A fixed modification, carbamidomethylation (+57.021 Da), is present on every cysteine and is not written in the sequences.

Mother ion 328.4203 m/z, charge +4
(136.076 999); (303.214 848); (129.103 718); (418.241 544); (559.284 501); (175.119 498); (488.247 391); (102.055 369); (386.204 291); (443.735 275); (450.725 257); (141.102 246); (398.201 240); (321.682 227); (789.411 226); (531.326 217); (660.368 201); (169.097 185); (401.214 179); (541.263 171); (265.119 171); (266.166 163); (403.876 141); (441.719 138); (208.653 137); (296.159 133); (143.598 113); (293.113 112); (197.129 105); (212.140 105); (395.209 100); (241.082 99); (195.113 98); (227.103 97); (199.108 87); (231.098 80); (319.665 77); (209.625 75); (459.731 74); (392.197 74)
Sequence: TKYEEEIN[Deamidated]KR [confident]
Modified residues: deamidation on N8 | Error: +0.5 ppm | Matched intensity: 62% | Bonds covered: 9 of 9 | From protein: Keratin, type II cytoskeletal 4 (KRT4, P19013) | Species: Homo sapiens | Precursor neutral mass: 1309.652 Da | Order not shown by the fragments: none
Assignments:
(136.076 999) [Y immonium]; (303.214 848) [y2]; (129.103 718) [?]; (418.241 544) [y3]; (559.284 501) [?]; (175.119 498) [y1]; (488.247 391) [?]; (102.055 369) [E immonium]; (386.204 291) [y6-H2O++]; (443.735 275) [?]; (450.725 257) [y7-H2O++]; (141.102 246) [?]; (398.201 240) [?]; (321.682 227) [y5-H2O++]; (789.411 226) [y6]; (531.326 217) [y4]; (660.368 201) [y5]; (169.097 185) [?]; (401.214 179) [y3-NH3]; (541.263 171) [y8++]; (265.119 171) [int YE-CO]; (266.166 163) [y4++]; (403.876 141) [y9+++]; (441.719 138) [?]; (208.653 137) [?]; (296.159 133) [?]; (143.598 113) [y2-NH3++]; (293.113 112) [int YE]; (197.129 105) [?]; (212.140 105) [b2-H2O]; (395.209 100) [y6++]; (241.082 99) [?]; (195.113 98) [?]; (227.103 97) [?]; (199.108 87) [?]; (231.098 80) [?]; (319.665 77) [?]; (209.625 75) [y3++]; (459.731 74) [y7++]; (392.197 74) [?]

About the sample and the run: The sample originates from Homo sapiens. Recorded for this sample: material: saliva; clinical group: healthy; fraction: 2. Cleavage enzyme: trypsin. The fragmentation method was HCD.